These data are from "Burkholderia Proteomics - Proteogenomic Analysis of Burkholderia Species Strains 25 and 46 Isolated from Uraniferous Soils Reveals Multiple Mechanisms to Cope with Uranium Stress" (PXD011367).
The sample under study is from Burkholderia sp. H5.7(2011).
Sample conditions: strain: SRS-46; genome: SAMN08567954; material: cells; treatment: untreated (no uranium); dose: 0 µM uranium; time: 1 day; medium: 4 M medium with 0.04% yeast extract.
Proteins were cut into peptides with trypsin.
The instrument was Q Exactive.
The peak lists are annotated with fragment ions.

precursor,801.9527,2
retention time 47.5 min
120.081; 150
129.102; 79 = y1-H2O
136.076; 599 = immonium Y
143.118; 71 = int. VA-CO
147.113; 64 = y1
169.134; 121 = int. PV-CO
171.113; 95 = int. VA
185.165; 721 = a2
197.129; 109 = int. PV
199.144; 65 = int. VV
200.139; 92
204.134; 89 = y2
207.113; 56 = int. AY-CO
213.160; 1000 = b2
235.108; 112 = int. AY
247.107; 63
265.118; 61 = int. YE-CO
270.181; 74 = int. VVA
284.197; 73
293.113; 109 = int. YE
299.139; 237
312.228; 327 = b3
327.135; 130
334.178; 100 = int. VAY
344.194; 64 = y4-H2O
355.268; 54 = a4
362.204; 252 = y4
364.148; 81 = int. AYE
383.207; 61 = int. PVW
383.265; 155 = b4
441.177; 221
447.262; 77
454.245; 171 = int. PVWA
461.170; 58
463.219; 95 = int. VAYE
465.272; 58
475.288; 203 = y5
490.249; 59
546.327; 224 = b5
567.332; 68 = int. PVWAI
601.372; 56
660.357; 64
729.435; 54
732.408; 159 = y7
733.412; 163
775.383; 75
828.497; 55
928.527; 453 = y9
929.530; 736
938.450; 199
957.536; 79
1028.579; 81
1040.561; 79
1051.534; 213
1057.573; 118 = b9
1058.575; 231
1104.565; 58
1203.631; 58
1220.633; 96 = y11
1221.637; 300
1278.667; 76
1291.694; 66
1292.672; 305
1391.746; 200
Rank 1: IVVAYEPVWAIGTGK (confidence 99%)
Calculated monoisotopic mass: 1601.8817 Da; Precursor neutral mass: 1601.891 Da; Residues whose order the peaks leave open: I1-V2, P7-V8, G12-T13
Likely interfering peptide: YYNIIYDAVDEVK, charge 2, m/z 802.90; its peaks: b2 327.135, b3 441.177, y4 490.249, y6 660.357, y7 775.383, y8 938.450, y9 1051.534, y11 1278.667